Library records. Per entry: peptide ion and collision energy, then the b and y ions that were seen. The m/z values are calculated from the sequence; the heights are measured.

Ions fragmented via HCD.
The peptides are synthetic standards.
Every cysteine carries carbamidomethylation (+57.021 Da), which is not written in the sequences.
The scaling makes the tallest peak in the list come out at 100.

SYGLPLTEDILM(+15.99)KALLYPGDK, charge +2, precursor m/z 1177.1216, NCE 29
251.103 / 6% <b2>,
308.124 / 47% <b3>,
416.214 / 100% <y4>,
421.208 / 10% <b4>,
579.277 / 30% <y5>,
692.361 / 9% <y6>,
805.445 / 4% <y7>,
967.021 / 20% <y17^2>,
1004.578 / 6% <y9>,
1151.613 / 5% <y10>,
1774.966 / 5% <b16>,
1933.035 / 4% <y17>

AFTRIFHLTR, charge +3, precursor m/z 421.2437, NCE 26
175.119 / 5% <y1>,
195.129 / 1% <y3^2>,
219.113 / 6% <b2>,
238.634 / 1% <b4^2>,
263.658 / 15% <y4^2>,
276.167 / 12% <y2>,
295.176 / 1% <b5^2>,
337.193 / 3% <y5^2>,
389.251 / 40% <y3>,
437.240 / 16% <b7^2>,
471.785 / 6% <y7^2>,
476.262 / 6% <b4>,
493.782 / 3% <b8^2>,
522.309 / 100% <y8^2>,
526.310 / 20% <y4>,
589.346 / 9% <b5>,
595.843 / 58% <y9^2>,
673.378 / 3% <y5>,
736.414 / 22% <b6>,
786.462 / 1% <y6>,
873.473 / 4% <b7>

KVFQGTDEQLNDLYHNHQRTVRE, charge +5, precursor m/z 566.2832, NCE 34
148.060 / 5% <y1>,
228.171 / 21% <b2>,
252.152 / 12% <b4^2>,
280.663 / 5% <b5^2>,
304.162 / 2% <y2>,
330.693 / 4% <y5^2>,
331.187 / 7% <b6^2>,
375.239 / 31% <b3>,
388.701 / 2% <b7^2>,
392.871 / 20% <y9^3>,
394.722 / 12% <y6^2>,
403.230 / 2% <y3>,
447.225 / 18% <y10^3>,
453.222 / 8% <b8^2>,
463.252 / 19% <y7^2>,
484.920 / 35% <y11^3>,
503.298 / 14% <b4>,
517.251 / 3% <b9^2>,
520.273 / 53% <y8^2>,
523.262 / 31% <y12^3>,
560.319 / 16% <b5>,
561.277 / 88% <y13^3>,
588.803 / 100% <y9^2>,
596.957 / 1% <b15^3>,
598.971 / 72% <y14^3>,
641.658 / 7% <y15^3>,
661.367 / 8% <b6>,
670.334 / 88% <y10^2>,
684.672 / 4% <y16^3>,
688.328 / 2% <b12^2>,
723.014 / 6% <y17^3>,
723.343 / 8% <b18^3>,
726.876 / 48% <y11^2>,
776.394 / 28% <b7>,
784.390 / 41% <y12^2>,
841.411 / 58% <y13^2>,
897.953 / 24% <y14^2>,
905.436 / 7% <b8>,
961.983 / 4% <y15^2>,
1033.495 / 3% <b9>

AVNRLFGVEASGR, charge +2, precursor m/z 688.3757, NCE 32
171.113 / 21% <b2>,
175.119 / 49% <y1>,
232.140 / 9% <y2>,
285.156 / 8% <b3>,
319.172 / 8% <y3>,
390.210 / 92% <y4>,
441.257 / 40% <b4>,
468.251 / 3% <y9^2>,
493.775 / 8% <b9^2>,
519.252 / 24% <y5>,
529.293 / 4% <b10^2>,
546.301 / 9% <y10^2>,
554.341 / 15% <b5>,
603.323 / 6% <y11^2>,
618.321 / 17% <y6>,
652.857 / 6% <y12^2>,
675.342 / 83% <y7>,
701.409 / 20% <b6>,
758.431 / 17% <b7>,
822.410 / 100% <y8>,
857.499 / 26% <b8>,
935.495 / 65% <y9>,
986.542 / 74% <b9>,
1057.579 / 22% <b10>,
1144.611 / 15% <b11>,
1201.632 / 23% <b12>

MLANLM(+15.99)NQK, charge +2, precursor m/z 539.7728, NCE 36
147.113 / 36% <y1>,
245.132 / 100% <b2>,
275.171 / 15% <y2>,
316.169 / 17% <b3>,
389.214 / 67% <y3>,
430.212 / 7% <b4>,
536.250 / 57% <y4>,
649.334 / 38% <y5>,
763.377 / 52% <y6>,
834.414 / 100% <y7>,
947.498 / 22% <y8>

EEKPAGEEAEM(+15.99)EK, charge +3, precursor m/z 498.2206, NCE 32
147.113 / 11% <y1>,
259.092 / 3% <b2>,
276.155 / 18% <y2>,
276.620 / 2% <y4^2>,
312.139 / 8% <y5^2>,
423.191 / 43% <y3>,
471.214 / 3% <b9^2>,
552.233 / 57% <y4>,
553.737 / 9% <y10^2>,
612.299 / 10% <b6>,
617.785 / 14% <y11^2>,
623.271 / 100% <y5>,
682.306 / 2% <y12^2>,
741.341 / 6% <b7>,
752.313 / 45% <y6>,
870.384 / 2% <b8>,
881.356 / 4% <y7>,
938.377 / 5% <y8>,
941.421 / 1% <b9>,
1009.414 / 2% <y9>,
1106.467 / 5% <y10>

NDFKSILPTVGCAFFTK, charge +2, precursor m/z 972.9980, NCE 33
147.113 / 10% <y1>,
230.077 / 30% <b2>,
248.160 / 8% <y2>,
377.146 / 34% <b3>,
395.229 / 8% <y3>,
505.241 / 4% <b4>,
542.297 / 8% <y4>,
592.273 / 22% <b5>,
613.334 / 8% <y5>,
677.365 / 4% <y12^2>,
705.357 / 18% <b6>,
773.365 / 9% <y6>,
818.441 / 14% <b7>,
830.387 / 21% <y7>,
858.463 / 3% <y15^2>,
929.455 / 10% <y8>,
1030.503 / 4% <y9>,
1127.555 / 100% <y10>,
1240.639 / 27% <y11>,
1353.724 / 10% <y12>,
1440.755 / 21% <y13>

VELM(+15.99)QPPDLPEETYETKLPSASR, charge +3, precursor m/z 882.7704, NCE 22
229.118 / 3% <b2>,
342.202 / 4% <b3>,
489.238 / 11% <b4>,
517.273 / 2% <y5>,
617.296 / 32% <b5>,
630.357 / 1% <y6>,
691.352 / 1% <y12^2>,
714.349 / 3% <b6>,
804.399 / 4% <y14^2>,
860.941 / 3% <y15^2>,
918.455 / 1% <y16^2>,
966.981 / 10% <y17^2>,
1015.507 / 100% <y18^2>,
1039.513 / 2% <b9>,
1065.519 / 1% <b18^2>,
1079.537 / 12% <y19^2>,
1153.054 / 5% <y20^2>,
1209.597 / 1% <y21^2>

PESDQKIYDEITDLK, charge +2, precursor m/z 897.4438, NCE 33
147.113 / 50% <y1>,
227.103 / 62% <b2>,
260.197 / 100% <y2>,
314.135 / 25% <b3>,
375.224 / 34% <y3>,
429.162 / 69% <b4>,
476.271 / 60% <y4>,
538.748 / 4% <b9^2>,
557.220 / 40% <b5>,
589.356 / 21% <y5>,
603.270 / 14% <b10^2>,
659.812 / 4% <b11^2>,
683.367 / 9% <y11^2>,
685.315 / 57% <b6>,
710.336 / 4% <b12^2>,
718.398 / 33% <y6>,
740.880 / 3% <y12^2>,
767.849 / 29% <b13^2>,
784.396 / 31% <y13^2>,
798.399 / 38% <b7>,
833.425 / 32% <y7>,
848.917 / 12% <y14^2>,
961.463 / 20% <b8>,
996.488 / 94% <y8>,
1076.490 / 21% <b9>,
1109.573 / 65% <y9>,
1205.532 / 17% <b10>,
1237.667 / 33% <y10>,
1318.616 / 11% <b11>,
1365.726 / 12% <y11>,
1480.753 / 4% <y12>,
1534.691 / 13% <b13>,
1567.785 / 8% <y13>